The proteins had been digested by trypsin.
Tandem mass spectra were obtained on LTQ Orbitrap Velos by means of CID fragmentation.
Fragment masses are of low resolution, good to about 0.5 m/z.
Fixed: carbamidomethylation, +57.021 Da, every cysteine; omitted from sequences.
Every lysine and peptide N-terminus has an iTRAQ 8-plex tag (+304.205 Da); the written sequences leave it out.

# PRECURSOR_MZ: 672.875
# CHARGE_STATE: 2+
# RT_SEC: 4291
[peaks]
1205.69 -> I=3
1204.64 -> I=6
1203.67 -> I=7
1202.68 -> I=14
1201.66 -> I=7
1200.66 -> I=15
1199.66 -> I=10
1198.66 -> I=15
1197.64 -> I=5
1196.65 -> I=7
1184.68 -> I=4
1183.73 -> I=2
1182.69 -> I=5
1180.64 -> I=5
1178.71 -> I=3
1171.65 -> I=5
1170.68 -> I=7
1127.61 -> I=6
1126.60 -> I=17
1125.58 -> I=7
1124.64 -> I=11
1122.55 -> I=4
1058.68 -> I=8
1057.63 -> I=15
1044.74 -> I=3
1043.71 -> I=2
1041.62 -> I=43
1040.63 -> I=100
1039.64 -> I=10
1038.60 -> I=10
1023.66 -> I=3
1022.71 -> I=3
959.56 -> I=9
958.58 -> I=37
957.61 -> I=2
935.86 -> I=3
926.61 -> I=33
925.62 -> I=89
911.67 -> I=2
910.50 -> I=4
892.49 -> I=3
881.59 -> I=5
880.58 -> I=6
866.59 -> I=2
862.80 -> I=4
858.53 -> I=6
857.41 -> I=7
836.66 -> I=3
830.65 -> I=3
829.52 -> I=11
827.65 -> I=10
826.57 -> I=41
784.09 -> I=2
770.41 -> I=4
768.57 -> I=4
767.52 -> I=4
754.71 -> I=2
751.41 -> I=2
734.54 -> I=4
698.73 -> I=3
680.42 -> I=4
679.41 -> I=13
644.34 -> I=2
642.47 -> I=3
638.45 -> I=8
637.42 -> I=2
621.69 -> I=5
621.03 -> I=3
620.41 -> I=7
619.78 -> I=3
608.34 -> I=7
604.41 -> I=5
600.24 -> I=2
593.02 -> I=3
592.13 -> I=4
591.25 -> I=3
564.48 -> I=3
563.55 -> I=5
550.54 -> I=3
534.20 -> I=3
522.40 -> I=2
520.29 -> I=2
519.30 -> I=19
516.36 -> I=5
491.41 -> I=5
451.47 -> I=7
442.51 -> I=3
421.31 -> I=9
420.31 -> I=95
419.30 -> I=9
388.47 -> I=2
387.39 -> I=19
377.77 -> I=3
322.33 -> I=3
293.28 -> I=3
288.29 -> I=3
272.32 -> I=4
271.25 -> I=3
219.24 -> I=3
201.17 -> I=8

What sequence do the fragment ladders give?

Precursor m/z 672.875, charge 2+, neutral mass 1343.735 Da.

Beginning at water plus a proton (19.018), read the y ions from the C-terminus:
y2 288.29: +269.27 = a gap that fits L/I + R (order open)
y3 387.39: +99.10 = V
y4 516.36: +128.97 = E
y5 679.41: +163.05 = Y
y6 826.57: +147.16 = F
y7 925.62: +99.05 = V
Delta (MH+ - last y): 419.12 = D with the terminal +304.21

The b ions, taken from the N-terminus, build up from a proton (1.007):
b1 420.31: +419.30 = D with the terminal +304.21
b2 519.30: +98.99 = V
b4 829.52: +310.22 = a gap that fits F + Y, or M(+15.99) + Y (order open)
b5 958.58: +129.06 = E
b6 1057.63: +99.05 = V
b7 1170.68: +113.05 = L/I
Difference between MH+ less water and the last b ion: 156.05 = R

Peptide matched to the spectrum: DVFYEVLR, computed mass 1343.739 Da. The mass differences alone cannot distinguish L from I.

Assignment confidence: secure
Fragment assignments:
271.25 → y2-17
288.29 → y2
387.39 → y3
388.47 → y3 M+1
420.31 → b1
421.31 → b1 M+1
491.41 → a2
516.36 → y4
519.30 → b2
520.29 → b2 M+1
638.45 → a3
679.41 → y5
680.42 → y5 M+1
826.57 → y6
827.65 → y6 M+1
829.52 → b4
830.65 → b4 M+1
925.62 → y7
926.61 → y7 M+1
958.58 → b5
959.56 → b5 M+1
1039.64 → b6-18
1057.63 → b6
1058.68 → b6 M+1
1170.68 → b7
1171.65 → b7 M+1